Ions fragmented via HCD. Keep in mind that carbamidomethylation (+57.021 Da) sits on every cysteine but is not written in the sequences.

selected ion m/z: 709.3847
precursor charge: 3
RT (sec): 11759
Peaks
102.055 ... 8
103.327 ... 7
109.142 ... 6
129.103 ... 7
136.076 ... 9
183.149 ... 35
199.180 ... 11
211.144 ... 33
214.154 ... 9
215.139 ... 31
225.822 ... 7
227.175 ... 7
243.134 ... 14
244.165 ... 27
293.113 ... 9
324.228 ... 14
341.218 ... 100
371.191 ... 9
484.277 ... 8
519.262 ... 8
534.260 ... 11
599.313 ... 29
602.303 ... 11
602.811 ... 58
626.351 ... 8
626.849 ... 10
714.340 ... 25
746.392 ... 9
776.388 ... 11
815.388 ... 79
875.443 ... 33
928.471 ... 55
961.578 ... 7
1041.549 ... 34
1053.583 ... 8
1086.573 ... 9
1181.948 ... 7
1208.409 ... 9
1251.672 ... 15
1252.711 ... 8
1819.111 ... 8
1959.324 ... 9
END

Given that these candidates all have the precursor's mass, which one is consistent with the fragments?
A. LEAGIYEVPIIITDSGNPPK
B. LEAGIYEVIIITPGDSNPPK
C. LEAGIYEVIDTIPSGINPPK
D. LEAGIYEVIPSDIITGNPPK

The answer is LEAGIYEVPIIITDSGNPPK, option A. Series b and y, matched ions: 13 for A, 10 for B, 9 for C and 10 for D.

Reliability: near certain, 99%
Annotated peaks: y2 at 244.165 | y3 at 341.218 | y6 at 599.313 | y7 at 714.340 | y8 at 815.388 | y9 at 928.471 | y10 at 1041.549 | y12^2+ at 626.351 | b2 at 243.134 | b4 at 371.191 | b5 at 484.277 | b7 at 776.388 | b8 at 875.443 | y1-18 at 129.103 | a2 at 215.139 | internal PI-28 at 183.149 | internal II-28 at 199.180 | internal PI at 211.144 | internal II at 227.175 | internal YE at 293.113 | internal PII at 324.228 | immonium E at 102.055 | immonium Y at 136.076 | y12^2+ isotope at 626.849